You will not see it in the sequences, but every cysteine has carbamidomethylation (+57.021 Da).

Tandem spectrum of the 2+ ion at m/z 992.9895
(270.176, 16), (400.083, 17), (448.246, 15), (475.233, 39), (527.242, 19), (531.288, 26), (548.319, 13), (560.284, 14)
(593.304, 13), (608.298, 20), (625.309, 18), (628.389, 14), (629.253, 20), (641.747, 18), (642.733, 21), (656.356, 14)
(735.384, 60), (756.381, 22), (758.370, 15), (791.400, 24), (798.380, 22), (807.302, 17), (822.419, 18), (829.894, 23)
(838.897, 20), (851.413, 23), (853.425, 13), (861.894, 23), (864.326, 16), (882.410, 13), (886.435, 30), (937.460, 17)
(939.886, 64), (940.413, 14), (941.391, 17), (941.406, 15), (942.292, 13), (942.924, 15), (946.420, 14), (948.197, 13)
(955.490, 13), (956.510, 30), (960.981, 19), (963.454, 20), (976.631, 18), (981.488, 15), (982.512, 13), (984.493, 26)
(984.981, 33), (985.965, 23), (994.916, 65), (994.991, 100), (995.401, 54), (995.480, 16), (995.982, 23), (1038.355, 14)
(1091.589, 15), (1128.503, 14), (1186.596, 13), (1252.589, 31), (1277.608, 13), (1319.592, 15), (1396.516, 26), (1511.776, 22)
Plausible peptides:
  NVIM(+15.99)FLGDGMGVSTVTATR - 0.85
PTMs: oxidation on M4 | Molecular formula: C84H141N23O28S2 | Monoisotopic mass: 1983.9758 Da | Neutral mass: 1983.964 Da | Residues the ladder does not order: N1-V2, F5-G7, D8-G9, M10-V12, S13-V15, T16-R19
Ions assigned: 448.246 [y4]; 735.384 [y7]; 756.381 [y15^2+]; 791.400 [b7]; 829.894 [y16^2+]; 886.435 [y17^2+]; 946.420 [b9-NH3]; 963.454 [b9]; 984.493 [prec-NH3^2+]; 1319.592 [b13-H2O]; 1511.776 [y15]

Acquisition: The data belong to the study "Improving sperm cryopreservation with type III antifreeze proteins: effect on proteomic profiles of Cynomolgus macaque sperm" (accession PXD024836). Recorded for this sample: organism: Macaca fascicularis; material: sperm. The digest was prepared with trypsin. Mass spectrometer used: timsTOF Pro.